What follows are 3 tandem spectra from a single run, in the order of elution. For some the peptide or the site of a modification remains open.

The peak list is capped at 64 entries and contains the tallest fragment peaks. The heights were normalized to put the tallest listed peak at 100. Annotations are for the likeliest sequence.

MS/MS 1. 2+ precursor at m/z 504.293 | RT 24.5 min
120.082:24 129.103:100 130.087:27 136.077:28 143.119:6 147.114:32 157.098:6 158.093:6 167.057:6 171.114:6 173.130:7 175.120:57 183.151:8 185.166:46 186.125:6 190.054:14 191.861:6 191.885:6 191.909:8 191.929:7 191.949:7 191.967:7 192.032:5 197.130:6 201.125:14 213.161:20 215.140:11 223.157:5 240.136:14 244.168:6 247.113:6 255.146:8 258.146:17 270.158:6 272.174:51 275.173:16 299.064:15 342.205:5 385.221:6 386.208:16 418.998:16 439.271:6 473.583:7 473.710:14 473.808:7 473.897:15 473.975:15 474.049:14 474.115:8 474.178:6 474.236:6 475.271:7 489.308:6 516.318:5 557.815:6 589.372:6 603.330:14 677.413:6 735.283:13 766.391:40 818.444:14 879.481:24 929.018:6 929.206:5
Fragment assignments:
y(1)+	175.12
y(2)+	272.17
y(4)+	603.33
y(5)+	766.39
y(6)+	879.48
y(1)-NH3+	158.09
y(2)-NH3+	255.15
imm(Y)	136.08
Possible peptides:
1. KLYLW(+31.99)PR (confidence 85%)
Chemical formula: C49H74N12O11
Source protein: DNA repair endonuclease XPF (ERCC4, Q92889)
Residues whose order the peaks leave open: L4-W5

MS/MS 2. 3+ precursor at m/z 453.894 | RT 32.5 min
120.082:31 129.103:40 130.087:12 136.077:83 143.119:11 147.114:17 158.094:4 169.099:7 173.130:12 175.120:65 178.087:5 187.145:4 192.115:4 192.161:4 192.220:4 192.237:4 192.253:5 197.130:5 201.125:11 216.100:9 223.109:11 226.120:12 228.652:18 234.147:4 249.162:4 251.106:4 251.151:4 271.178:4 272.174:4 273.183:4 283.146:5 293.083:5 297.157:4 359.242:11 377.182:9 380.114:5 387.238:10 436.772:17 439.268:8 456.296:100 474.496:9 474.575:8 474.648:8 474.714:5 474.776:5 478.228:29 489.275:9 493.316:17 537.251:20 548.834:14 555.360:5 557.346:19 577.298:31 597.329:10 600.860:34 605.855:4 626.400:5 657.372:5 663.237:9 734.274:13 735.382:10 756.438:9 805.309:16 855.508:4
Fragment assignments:
y(1)+	175.12
y(3)+	359.24
y(4)+	456.30
y(4)++	228.65
y(5)+	555.36
y(6)+	626.40
b(3)+	380.11
b(6)+	663.24
b(7)+	734.27
b(8)+	805.31
y(1)-NH3+	158.09
y(2)-NH3+	271.18
y(4)-NH3+	439.27
int PGA	226.12
int PGAA	297.16
Possible peptides:
1. SEM(+31.99)EPGAAVPALR (confidence 85%)
Chemical formula: C56H94N16O21S
Source protein: Structure-specific endonuclease subunit SLX4 (SLX4, Q8IY92)
Residues whose order the peaks leave open: S1-M3, E4-G6, A11-L12

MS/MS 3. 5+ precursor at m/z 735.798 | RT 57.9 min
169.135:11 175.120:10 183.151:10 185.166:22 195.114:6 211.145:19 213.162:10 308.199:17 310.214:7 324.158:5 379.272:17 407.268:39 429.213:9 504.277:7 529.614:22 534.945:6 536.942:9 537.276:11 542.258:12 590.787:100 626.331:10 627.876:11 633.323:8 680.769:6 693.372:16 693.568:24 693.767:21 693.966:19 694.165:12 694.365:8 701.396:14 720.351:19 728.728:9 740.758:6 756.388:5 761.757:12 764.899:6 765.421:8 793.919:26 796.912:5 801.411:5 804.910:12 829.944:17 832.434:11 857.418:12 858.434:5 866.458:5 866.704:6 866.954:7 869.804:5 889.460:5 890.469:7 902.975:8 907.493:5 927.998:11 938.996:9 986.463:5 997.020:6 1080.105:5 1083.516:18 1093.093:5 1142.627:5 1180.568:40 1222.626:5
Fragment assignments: nothing assigned
Possible peptides: unassigned

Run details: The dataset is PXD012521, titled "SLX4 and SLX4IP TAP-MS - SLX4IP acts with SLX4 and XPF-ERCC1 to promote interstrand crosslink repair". The sample derives from Homo sapiens. Conditions of this sample: strain: HEK293T; material: cells; treatment: untreated; extract: tandem affinity purification (streptavidin and S-protein beads). Protein digestion was performed with trypsin. Run on Q Exactive, fragmented with HCD.